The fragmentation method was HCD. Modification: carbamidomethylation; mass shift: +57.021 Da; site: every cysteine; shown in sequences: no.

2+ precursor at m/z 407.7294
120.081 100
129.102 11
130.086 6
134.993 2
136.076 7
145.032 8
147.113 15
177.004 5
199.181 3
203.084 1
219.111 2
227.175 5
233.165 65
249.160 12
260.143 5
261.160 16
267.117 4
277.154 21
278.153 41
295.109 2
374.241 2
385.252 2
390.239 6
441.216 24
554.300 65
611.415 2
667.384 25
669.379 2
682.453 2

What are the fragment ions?
147.113: y(1) +K
278.153: y(2) +M
441.216: y(3) +Y
554.300: y(4) +L
667.384: y(5) +L
261.160: b(2) +FL
374.241: b(3) +L
129.102: y(1)-H2O
130.086: y(1)-NH3
260.143: y(2)-H2O
233.165: a(2)
199.181: internal LL-CO
227.175: internal LL
249.160: internal LY-CO
267.117: internal YM-CO
277.154: internal LY
295.109: internal YM
390.239: internal LLY
120.081: imm F
136.076: imm Y

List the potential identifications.
FLLYMK
Posterior probability: 0.99

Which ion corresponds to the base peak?
Assignment for m/z 120.081: imm F, i.e. the immonium ion of phenylalanine.

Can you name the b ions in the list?
b2 and b3.

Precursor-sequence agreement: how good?
The m/z calculates to 407.7302, so the error is -2.0 ppm.

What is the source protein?
Phospholipase D1 (PLD1, Q13393), residues 261 to 266 (shared; other genes: 1).